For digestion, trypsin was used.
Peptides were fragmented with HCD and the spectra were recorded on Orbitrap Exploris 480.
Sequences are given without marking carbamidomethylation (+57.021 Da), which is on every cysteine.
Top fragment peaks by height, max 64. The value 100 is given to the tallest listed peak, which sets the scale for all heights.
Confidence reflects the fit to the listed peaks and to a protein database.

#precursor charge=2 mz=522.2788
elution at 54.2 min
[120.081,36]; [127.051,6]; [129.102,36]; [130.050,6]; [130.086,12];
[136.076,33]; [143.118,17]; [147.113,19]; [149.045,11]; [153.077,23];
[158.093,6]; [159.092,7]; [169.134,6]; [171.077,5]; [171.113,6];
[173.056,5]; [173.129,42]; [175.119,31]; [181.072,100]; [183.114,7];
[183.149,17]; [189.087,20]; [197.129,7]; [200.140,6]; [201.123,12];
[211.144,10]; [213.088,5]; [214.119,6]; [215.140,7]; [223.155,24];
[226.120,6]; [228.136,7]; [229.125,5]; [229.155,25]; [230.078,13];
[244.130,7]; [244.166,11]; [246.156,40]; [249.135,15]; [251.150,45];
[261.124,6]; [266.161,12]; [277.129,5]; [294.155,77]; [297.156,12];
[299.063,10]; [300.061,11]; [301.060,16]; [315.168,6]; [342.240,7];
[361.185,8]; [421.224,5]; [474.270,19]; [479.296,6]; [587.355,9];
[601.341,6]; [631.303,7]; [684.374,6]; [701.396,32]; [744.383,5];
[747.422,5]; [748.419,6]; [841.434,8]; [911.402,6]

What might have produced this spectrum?
GDGLNIIDAR
Estimated confidence: 99%

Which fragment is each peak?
{"158.093": "y1-NH3", "173.056": "b2", "175.119": "y1", "230.078": "b3", "246.156": "y2", "361.185": "y3", "474.270": "y4", "587.355": "y5", "684.374": "y6-NH3", "701.396": "y6"}

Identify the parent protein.
Mannosyltransferase (MNN4_1, A0ABP0BPW5, Sporothrix eucalyptigena), residues 198 to 207.

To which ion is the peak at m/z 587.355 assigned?
The annotation at m/z 587.355 is y5, which stands for the last 5 residues (IIDAR), charge 1+.